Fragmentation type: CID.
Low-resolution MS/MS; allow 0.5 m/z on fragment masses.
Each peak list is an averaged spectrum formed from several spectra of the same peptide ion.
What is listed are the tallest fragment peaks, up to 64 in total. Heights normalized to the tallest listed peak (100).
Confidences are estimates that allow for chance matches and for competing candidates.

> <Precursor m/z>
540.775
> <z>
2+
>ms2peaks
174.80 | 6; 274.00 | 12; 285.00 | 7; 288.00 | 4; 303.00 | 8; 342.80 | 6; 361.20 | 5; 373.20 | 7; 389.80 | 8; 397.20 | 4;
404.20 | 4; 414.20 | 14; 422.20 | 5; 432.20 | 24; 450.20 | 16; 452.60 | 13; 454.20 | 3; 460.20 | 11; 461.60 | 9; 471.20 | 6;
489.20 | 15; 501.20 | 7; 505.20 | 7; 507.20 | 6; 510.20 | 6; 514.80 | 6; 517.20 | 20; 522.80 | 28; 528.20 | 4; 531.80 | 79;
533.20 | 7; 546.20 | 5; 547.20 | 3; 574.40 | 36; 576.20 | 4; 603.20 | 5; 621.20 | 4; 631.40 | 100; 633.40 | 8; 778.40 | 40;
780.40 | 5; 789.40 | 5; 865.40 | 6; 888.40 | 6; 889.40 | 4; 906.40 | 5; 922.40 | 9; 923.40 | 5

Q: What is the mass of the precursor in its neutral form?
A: Computed: 1079.535 Da. Method: (m/z − 1.00728) × 2.

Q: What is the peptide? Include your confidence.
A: ASGSFGGGSVVR
Assignment confidence: near certain

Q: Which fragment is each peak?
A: [(274.00, "y2"), (285.00, "b4-H2O"), (303.00, "b4"), (373.20, "y3"), (389.80, "y8^2"), (422.20, "a5"), (432.20, "b5-H2O"), (450.20, "b5"), (452.60, "y10-H2O^2"), (460.20, "y4"), (461.60, "y10^2"), (489.20, "b6-H2O"), (505.20, "y11^2"), (507.20, "b6"), (517.20, "y5"), (531.80, "p-H2O^2"), (546.20, "b7-H2O"), (574.40, "y6"), (603.20, "b8-H2O"), (621.20, "b8"), (631.40, "y7"), (778.40, "y8"), (789.40, "b10-H2O"), (865.40, "y9"), (888.40, "b11-H2O"), (889.40, "b11-H2O M+1"), (906.40, "b11"), (922.40, "y10"), (923.40, "y10 M+1")]

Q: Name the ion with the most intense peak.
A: The peak at m/z 631.40 is y7: the last 7 residues (GGGSVVR), charge 1+.

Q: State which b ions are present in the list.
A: b4, b5, b6, b8 and b11.

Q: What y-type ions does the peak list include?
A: y2, y3, y4, y5, y6, y7, y8, y9, y10 and y11.